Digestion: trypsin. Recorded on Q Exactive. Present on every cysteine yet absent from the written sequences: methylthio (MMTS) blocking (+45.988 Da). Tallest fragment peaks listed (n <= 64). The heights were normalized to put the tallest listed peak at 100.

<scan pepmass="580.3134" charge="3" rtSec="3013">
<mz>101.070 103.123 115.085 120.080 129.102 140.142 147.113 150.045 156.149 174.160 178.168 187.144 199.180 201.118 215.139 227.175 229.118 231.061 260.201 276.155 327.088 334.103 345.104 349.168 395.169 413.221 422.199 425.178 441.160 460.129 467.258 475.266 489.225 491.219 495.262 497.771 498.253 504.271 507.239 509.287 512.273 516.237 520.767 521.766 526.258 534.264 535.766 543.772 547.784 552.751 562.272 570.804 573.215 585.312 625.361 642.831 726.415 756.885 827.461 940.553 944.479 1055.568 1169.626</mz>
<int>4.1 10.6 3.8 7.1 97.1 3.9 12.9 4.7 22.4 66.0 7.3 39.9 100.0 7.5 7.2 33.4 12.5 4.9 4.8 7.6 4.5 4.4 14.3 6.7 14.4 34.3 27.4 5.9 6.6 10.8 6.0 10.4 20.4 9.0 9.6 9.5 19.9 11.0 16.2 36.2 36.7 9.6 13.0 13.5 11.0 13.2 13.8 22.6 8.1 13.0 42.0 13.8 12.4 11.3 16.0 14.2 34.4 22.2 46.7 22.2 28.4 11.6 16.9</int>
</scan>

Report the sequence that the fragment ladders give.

Given a precursor m/z of 580.3134 and a charge of 3+, the neutral mass equals 1737.918 Da.

Starting from water plus a proton (19.018), the y series reads from the C-terminus:
y1 147.113: +128.095 = K
y2 276.155: +129.042 = E
y3 413.221: +137.066 = H
y4 512.273: +99.052 = V
y5 625.361: +113.088 = L/I
y6 726.415: +101.054 = T
y7 827.461: +101.046 = T
y8 940.553: +113.092 = L/I
y9 1055.568: +115.015 = D
y? 1169.626: +114.058 = a gap consistent with N, or G + G
Going from the last y ion to the whole peptide (MH+): 569.30 = residues not identified by this step

What the steps support is [569.30 Da][114.058 Da]DLTTLVHEK; they leave the rest open. I and L are not distinguished.

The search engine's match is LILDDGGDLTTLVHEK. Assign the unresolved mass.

LILDD accounts for the 569.30 gap (calc. 569.306).
GG accounts for the 114.058 gap (calc. 114.043).
The whole peptide comes to 1737.915 Da, against 1737.918 measured.

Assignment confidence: 0.99
Peak labels: 129.10 = y1-H2O, 147.11 = y1, 199.18 = a2, 227.18 = b2, 276.16 = y2, 345.10 = int. DDGG, 413.22 = y3, 495.26 = y4-NH3, 512.27 = y4, 585.31 = y11++, 625.36 = y5, 642.83 = y12++, 726.42 = y6, 756.89 = y14++, 827.46 = y7, 940.55 = y8, 1055.57 = y9, 1169.63 = y11